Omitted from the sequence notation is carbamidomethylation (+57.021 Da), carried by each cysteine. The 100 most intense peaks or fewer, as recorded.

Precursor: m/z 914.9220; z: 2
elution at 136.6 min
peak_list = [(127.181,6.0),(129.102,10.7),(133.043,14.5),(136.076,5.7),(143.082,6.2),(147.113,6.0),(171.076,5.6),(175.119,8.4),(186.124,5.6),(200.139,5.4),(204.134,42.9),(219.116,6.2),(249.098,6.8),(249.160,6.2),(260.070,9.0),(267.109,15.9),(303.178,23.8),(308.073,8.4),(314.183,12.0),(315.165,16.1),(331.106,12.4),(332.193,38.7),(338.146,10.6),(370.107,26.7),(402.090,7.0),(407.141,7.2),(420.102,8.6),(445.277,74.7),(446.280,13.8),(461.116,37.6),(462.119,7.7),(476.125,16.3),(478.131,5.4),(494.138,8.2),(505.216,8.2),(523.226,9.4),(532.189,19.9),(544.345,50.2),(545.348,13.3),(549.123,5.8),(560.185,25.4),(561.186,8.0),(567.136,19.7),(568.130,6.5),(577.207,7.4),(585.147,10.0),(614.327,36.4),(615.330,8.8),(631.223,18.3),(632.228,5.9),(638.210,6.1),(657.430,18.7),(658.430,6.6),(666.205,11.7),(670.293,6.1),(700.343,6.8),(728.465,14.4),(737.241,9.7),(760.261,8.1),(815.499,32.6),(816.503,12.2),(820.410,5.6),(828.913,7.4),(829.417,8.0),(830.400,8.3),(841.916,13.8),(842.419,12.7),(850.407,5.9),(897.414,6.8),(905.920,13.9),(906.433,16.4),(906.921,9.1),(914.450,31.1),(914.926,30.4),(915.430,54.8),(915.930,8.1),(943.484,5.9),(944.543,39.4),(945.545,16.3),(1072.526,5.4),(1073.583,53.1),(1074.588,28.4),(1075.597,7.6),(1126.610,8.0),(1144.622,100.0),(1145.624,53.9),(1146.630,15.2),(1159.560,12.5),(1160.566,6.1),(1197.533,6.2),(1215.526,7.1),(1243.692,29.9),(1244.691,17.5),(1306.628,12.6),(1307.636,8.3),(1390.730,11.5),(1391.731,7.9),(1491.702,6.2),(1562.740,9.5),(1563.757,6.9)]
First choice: EHANAFSELTDPVDQR, 0.90
PTMs: none; Molecular formula: C77H117N23O29; Error: -5.1 ppm; Share of listed intensity explained: 21%; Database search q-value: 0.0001; Residues whose order the peaks leave open: N4-A5, T10-D11, P12-D14
Peaks accounted for: [(175.12, "y1+ +R"), (303.18, "y2+ +Q"), (614.33, "y5+ +PVD"), (830.40, "y7+ +TD"), (943.48, "y8+ +L"), (1072.53, "y9+ +E"), (1159.56, "y10+ +S"), (1306.63, "y11+ +F"), (1491.70, "y13+ +NA"), (1562.74, "y14+ +A"), (850.41, "y15++ +H"), (267.11, "b2+ +EH"), (338.15, "b3+ +A"), (523.23, "b5+ +NA"), (670.29, "b6+ +F"), (1215.53, "b11+"), (249.10, "b2-H2O+"), (505.22, "b5-H2O+"), (905.92, "precursor-H2O++"), (914.93, "precursor++"), (615.33, "y5+ isotope"), (915.43, "precursor++ isotope"), (915.93, "precursor++ 2nd isotope"), (1160.57, "y10+ isotope"), (1307.64, "y11+ isotope"), (1563.76, "y14+ isotope")]

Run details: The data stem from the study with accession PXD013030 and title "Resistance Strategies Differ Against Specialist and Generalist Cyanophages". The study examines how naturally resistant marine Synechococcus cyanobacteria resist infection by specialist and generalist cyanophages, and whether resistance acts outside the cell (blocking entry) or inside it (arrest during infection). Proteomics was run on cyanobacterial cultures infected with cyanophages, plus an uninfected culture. Recorded for this sample: organism: Synechococcus; treatment: cyanophage infection. Peptides were produced with trypsin as the protease. Setup: Q Exactive, HCD.